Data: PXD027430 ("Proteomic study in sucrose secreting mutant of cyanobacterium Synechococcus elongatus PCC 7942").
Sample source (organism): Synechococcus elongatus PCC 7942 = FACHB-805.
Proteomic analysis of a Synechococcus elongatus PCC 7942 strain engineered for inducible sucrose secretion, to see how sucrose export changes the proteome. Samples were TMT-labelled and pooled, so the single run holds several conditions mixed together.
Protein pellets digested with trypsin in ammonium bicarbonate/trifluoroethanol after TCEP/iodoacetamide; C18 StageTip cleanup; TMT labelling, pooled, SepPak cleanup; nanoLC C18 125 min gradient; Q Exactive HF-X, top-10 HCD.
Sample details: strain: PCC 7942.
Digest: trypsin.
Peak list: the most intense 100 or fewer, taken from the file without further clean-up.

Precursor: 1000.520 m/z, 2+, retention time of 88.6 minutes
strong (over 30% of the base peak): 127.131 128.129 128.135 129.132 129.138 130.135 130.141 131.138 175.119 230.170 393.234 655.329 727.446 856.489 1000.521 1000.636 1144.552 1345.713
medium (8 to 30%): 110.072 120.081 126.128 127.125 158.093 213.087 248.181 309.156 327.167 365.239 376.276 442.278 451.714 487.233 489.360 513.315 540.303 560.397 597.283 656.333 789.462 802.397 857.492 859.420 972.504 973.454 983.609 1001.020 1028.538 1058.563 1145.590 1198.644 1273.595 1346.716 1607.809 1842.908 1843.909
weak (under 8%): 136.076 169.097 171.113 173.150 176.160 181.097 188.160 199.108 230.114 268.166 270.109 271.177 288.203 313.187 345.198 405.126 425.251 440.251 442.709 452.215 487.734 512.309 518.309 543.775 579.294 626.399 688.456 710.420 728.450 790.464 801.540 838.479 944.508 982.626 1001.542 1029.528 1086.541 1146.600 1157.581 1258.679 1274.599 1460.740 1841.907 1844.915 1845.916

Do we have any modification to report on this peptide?
Yes, it has a TMT 6/10/11-plex tag on the N-terminus.

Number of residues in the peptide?
Residue count: 15.

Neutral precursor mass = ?
1999.025 Da, the result of (m/z minus 1.00728) times 2.

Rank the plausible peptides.
1. [TMT6plex]-YFDFGLGDEPTQILR (confidence 99%)

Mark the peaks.
175.12 -> y1 | 288.20 -> y2 | 727.45 -> y6 | 856.49 -> y7 | 1028.54 -> y9 | 1198.64 -> y11 | 1345.71 -> y12 | 1460.74 -> y13 | 1607.81 -> y14 | 393.23 -> b1 | 540.30 -> b2 | 655.33 -> b3 | 802.40 -> b4 | 859.42 -> b5 | 972.50 -> b6 | 1029.53 -> b7 | 1144.55 -> b8 | 1273.60 -> b9 | 158.09 -> y1-NH3 | 271.18 -> y2-NH3 | 710.42 -> y6-NH3 | 838.48 -> y7-H2O | 365.24 -> a1 | 512.31 -> a2 | 944.51 -> a6 | 1000.52 -> precursor++ | 171.11 -> GL internal | 181.10 -> PT-H2O internal | 199.11 -> PT internal | 230.11 -> TQ internal | 309.16 -> PTQ-H2O internal | 327.17 -> PTQ internal | 440.25 -> PTQI internal | 120.08 -> Imm-F | 136.08 -> Imm-Y | 230.17 -> intact tag | 126.13 -> reporter | 127.13 -> reporter | 127.13 -> reporter | 128.13 -> reporter | 128.14 -> reporter | 129.13 -> reporter | 129.14 -> reporter | 130.14 -> reporter | 130.14 -> reporter | 131.14 -> reporter | 656.33 -> b3 isotope | 728.45 -> y6 isotope | 857.49 -> y7 isotope | 1001.02 -> precursor++ isotope | 1274.60 -> b9 isotope | 1346.72 -> y12 isotope

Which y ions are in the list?
y1, y2, y6, y7, y9, y11, y12, y13 and y14.

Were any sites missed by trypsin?
It has none.

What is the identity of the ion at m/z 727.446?
Ion y6 is the peak at m/z 727.446: the last 6 residues (PTQILR), charge 1+.

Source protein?
Nitrate import ATP-binding protein NrtC (nrtC, P38045), residues 540 to 554.